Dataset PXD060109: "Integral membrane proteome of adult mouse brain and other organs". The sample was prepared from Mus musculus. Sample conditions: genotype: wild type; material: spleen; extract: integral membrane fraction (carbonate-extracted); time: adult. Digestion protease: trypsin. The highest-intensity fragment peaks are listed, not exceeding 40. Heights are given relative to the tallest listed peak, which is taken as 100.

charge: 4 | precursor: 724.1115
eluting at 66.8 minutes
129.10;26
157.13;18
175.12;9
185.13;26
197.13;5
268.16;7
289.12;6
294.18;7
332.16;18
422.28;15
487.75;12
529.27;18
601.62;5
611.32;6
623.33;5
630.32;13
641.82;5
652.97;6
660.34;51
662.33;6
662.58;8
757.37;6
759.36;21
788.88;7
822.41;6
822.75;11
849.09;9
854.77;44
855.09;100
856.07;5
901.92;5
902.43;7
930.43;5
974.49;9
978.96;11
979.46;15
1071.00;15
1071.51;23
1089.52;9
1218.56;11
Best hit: ALM[+15.9949]PPVKPSPGPETSAVEDSKETPAGER
Match probability: 99%
PTMs: oxidation on M3; Mass error: -0.2 ppm; Intensity explained: 76%; Bonds covered: 15 of 27; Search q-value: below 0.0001; From protein: Pleckstrin homology domain-containing family O member 2 (Plekho2, Q8K124); Neutral mass: 2892.417 Da; Order not fixed by the main ion series: A1-L2, P5-K7, P8-S9, P12-E13, T14-V17, S20-K21, P24-E27
Peak identities:
  175.12 y1
  529.27 y5
  630.32 y6
  759.36 y7
  974.49 y9
  487.75 y9^2
  1089.52 y10
  1218.56 y11
  788.88 y15^2
  901.92 y17^2
  601.62 y17^3
  930.43 y18^2
  978.96 y19^2
  652.97 y19^3
  1071.00 y21^2
  822.41 y24^3
  854.77 y25^3
  185.13 b2
  332.16 b3
  1071.51 y10-H2O
  268.16 b3-CH4SO
  157.13 a2
  197.13 PV internal
  294.18 PPV internal
  422.28 PPVK internal
  822.75 y24^3 M+1
  855.09 y25^3 M+1
  979.46 y19^2 M+1